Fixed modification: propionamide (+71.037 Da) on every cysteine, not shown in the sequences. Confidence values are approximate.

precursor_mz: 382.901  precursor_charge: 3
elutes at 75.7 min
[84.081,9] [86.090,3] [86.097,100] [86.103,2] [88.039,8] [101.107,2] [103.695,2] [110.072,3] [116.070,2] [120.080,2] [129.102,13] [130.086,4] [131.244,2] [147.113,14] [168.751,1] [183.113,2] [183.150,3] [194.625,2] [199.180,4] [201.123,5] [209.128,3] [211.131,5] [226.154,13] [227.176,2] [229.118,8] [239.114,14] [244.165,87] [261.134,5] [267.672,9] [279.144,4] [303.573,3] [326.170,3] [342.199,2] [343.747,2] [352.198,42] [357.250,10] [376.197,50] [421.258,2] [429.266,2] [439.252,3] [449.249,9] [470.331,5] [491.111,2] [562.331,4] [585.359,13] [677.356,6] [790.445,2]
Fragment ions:
147.113 y1
244.165 y2
357.250 y3
470.331 y4
585.359 y5
239.114 b2
352.198 b3
449.249 b4
562.331 b5
677.356 b6
790.445 b7
129.102 y1-H2O
130.086 y1-NH3
226.154 y2-H2O
421.258 a4
199.180 int LI-CO
201.123 int ID-CO
227.176 int LI
229.118 int ID
326.170 int PID
439.252 int LPID
84.081 Imm-K-NH3
86.097 Imm-L/I
88.039 Imm-D
101.107 Imm-K
110.072 Imm-H
Proposed sequence: THLPIDLIPK
How sure: 99%
Elemental formula: C54H91N13O14
Calculated monoisotopic mass: 1145.6808 Da
Protein: Sulfotransferase 1B1 (SULT1B1, Q3T0Y3)
Location: 108-117
Protein's organism: Bos taurus
Observed mass: 1145.681 Da

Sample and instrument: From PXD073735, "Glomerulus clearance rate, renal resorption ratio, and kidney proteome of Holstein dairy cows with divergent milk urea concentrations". The sample derives from Bos taurus. Sample details: strain: German Holstein; material: kidney cortex and medulla; medium: total mixed ration, 15% crude protein. For digestion, trypsin was used. These spectra were measured on Q Exactive HF.